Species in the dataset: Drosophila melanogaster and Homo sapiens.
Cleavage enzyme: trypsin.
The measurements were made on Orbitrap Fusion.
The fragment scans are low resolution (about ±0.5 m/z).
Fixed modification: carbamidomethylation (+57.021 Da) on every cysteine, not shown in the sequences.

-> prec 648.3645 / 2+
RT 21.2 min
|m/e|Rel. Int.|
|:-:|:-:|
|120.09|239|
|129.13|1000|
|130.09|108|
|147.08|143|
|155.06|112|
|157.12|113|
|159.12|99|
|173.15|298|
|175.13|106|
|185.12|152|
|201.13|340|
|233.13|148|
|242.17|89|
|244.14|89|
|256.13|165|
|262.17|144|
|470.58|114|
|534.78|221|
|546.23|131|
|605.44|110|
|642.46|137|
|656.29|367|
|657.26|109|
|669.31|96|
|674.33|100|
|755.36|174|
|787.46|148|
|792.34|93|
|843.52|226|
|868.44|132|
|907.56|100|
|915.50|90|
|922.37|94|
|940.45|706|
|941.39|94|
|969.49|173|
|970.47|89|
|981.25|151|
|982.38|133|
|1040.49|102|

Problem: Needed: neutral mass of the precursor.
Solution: The value is 1294.714 Da, the product of (m/z − 1.00728) and 2.

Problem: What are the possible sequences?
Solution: {"GPTATLVPIDSPK": "99%"}

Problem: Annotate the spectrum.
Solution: 129.13 [y1-H2O], 147.08 [y1], 155.06 [b2], 244.14 [y2], 256.13 [b3], 656.29 [y6], 657.26 [y6 isotope], 755.36 [y7], 868.44 [y8], 969.49 [y9], 970.47 [y9 isotope], 1040.49 [y10]

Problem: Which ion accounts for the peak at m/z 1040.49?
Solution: m/z 1040.49 is due to y10, that is, the last 10 residues (ATLVPIDSPK), charge 1+.

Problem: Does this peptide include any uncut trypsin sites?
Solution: None were missed.

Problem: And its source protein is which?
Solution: Polyhomeotic distal, isoform A (ph-d, Q9W523, Drosophila melanogaster), residues 1083 to 1095.